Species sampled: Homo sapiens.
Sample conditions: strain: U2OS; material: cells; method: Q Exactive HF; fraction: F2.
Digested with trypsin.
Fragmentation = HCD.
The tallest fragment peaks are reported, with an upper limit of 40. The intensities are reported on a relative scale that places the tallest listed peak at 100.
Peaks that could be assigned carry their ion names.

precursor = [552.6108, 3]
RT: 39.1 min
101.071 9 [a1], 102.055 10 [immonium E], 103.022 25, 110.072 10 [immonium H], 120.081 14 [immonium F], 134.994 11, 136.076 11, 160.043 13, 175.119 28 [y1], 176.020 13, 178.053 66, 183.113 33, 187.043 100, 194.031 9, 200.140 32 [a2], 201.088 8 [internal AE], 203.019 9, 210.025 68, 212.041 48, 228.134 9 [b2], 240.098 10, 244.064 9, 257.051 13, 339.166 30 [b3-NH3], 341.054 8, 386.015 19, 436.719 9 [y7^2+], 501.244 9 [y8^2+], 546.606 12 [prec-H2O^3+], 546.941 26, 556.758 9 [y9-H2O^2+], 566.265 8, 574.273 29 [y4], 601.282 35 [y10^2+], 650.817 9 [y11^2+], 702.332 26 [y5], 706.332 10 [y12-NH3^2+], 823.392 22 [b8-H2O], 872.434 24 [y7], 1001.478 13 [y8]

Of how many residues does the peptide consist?
14 residues in total.

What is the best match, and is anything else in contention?
#1 QVQVAEEGLQDFHR, 99%

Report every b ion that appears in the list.
b2.

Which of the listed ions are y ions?
y1, y4, y5, y7, y8, y10 and y11.